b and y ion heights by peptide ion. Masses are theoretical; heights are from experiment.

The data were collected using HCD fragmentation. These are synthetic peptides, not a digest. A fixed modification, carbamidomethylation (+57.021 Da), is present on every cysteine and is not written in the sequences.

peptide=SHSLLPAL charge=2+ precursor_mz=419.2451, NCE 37
* (225.098 100) (b2)
* (425.214 81) (b4)
* (312.130 78) (b3)
* (538.298 68) (b5)
* (132.102 55) (y1)
* (300.192 15) (y3)
* (203.139 9) (y2)
* (635.351 2) (b6)

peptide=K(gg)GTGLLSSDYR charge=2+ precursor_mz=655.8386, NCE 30
* (338.182 100) (y2)
* (740.357 59) (y6)
* (1011.511 55) (y9)
* (910.463 51) (y8)
* (1068.532 47) (y10)
* (627.273 40) (y5)
* (300.167 29) (b2)
* (401.214 21) (b3)
* (853.441 20) (y7)
* (571.320 17) (b5)
* (175.119 16) (y1)
* (684.404 16) (b6)
* (540.241 14) (y4)
* (973.495 13) (b9)
* (453.209 5) (y3)
* (458.236 5) (b4)
* (771.436 5) (b7)

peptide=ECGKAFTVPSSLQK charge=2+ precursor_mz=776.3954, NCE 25
* (659.372 100) (y6)
* (1077.594 52) (y10)
* (1006.557 35) (y9)
* (893.419 34) (b8)
* (859.488 27) (y8)
* (711.874 23) (y13 2+)
* (546.234 18) (b5)
* (631.859 16) (y12 2+)
* (275.171 13) (y2)
* (693.302 13) (b6)
* (758.441 13) (y7)
* (1262.710 12) (y12)
* (290.081 11) (b2)
* (475.197 7) (b4)
* (1277.620 7) (b12)
* (147.113 6) (y1)
* (1405.678 6) (b13)
* (603.348 5) (y11 2+)
* (794.350 5) (b7)
* (388.255 4) (y3)
* (347.102 3) (b3)
* (475.287 2) (y4)
* (562.320 2) (y5)
* (703.343 2) (b13 2+)
* (1164.535 2) (b11)

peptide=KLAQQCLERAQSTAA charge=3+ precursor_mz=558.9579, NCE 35
* (663.851 100) (b11 2+)
* (161.092 90) (y2)
* (707.367 62) (b12 2+)
* (757.891 58) (b13 2+)
* (599.822 32) (b10 2+)
* (793.409 24) (b14 2+)
* (564.303 21) (b9 2+)
* (729.371 21) (b6)
* (242.186 15) (b2)
* (569.341 15) (b5)
* (285.174 14) (b5 2+)
* (313.223 13) (b3)
* (441.282 13) (b4)
* (365.189 10) (b6 2+)
* (833.411 8) (y8)
* (842.455 7) (b7)
* (262.140 4) (y3)
* (971.498 4) (b8)

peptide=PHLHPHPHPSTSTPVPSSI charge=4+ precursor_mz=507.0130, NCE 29
* (403.219 100) (y4)
* (713.852 92) (b13 2+)
* (811.913 79) (b15 2+)
* (219.134 66) (y2)
* (235.119 48) (b2)
* (132.102 42) (y1)
* (485.262 24) (b4)
* (476.237 22) (b13 3+)
* (477.246 22) (b8 2+)
* (953.485 22) (b8)
* (663.329 21) (b12 2+)
* (110.071 20) (immonium H)
* (619.812 20) (b11 2+)
* (719.374 20) (b6)
* (762.379 10) (b14 2+)
* (306.166 8) (y3)
* (569.289 8) (b10 2+)

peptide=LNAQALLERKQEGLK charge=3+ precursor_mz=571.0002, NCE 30
* (742.433 100) (y13 2+)
* (799.455 66) (y14 2+)
* (642.885 56) (y11 2+)
* (228.134 32) (b2)
* (706.915 32) (y12 2+)
* (607.367 20) (y10 2+)
* (299.171 17) (b3)
* (550.825 10) (y9 2+)
* (147.113 8) (y1)
* (782.944 8) (b14 2+)
* (494.283 4) (y8 2+)
* (429.761 2) (y7 2+)
* (1100.642 2) (y9)
* (726.402 1) (b13 2+)
* (858.516 1) (y7)
* (987.558 1) (y8)
* (1284.763 1) (y11)

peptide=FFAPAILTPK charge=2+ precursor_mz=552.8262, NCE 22
* (295.144 100) (b2)
* (739.471 81) (y7)
* (810.508 70) (y8)
* (366.181 58) (b3)
* (405.758 37) (y8 2+)
* (370.239 36) (y7 2+)
* (345.213 7) (y3)
* (957.577 6) (y9)
* (244.166 5) (y2)
* (458.297 3) (y4)
* (642.419 3) (y6)
* (479.292 2) (y9 2+)
* (571.381 2) (y5)
* (760.439 2) (b7)
* (647.355 1) (b6)

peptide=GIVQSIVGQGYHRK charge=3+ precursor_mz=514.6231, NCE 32
* (572.815 100) (y10 2+)
* (845.438 74) (y7)
* (636.844 57) (y11 2+)
* (686.378 54) (y12 2+)
* (944.506 51) (y8)
* (472.757 42) (y8 2+)
* (171.113 40) (b2)
* (660.358 35) (y5)
* (423.222 25) (y7 2+)
* (1144.622 22) (y10)
* (529.299 15) (y9 2+)
* (303.214 12) (y2)
* (270.181 10) (b3)
* (440.273 10) (y3)
* (788.416 10) (y6)
* (1057.590 8) (y9)
* (147.113 6) (y1)
* (603.336 5) (y4)
* (620.328 5) (b12 2+)
* (697.424 5) (b7)
* (485.272 3) (b5)

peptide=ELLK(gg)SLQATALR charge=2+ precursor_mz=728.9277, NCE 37
* (859.500 100) (y8)
* (1101.637 31) (y9)
* (772.468 27) (y7)
* (659.383 25) (y6)
* (531.325 19) (y5)
* (243.134 16) (b2)
* (175.119 14) (y1)
* (1214.722 10) (y10)
* (460.288 9) (y4)
* (359.240 8) (y3)
* (288.203 4) (y2)
* (551.322 4) (y9 2+)
* (598.356 1) (b4)
* (607.864 1) (y10 2+)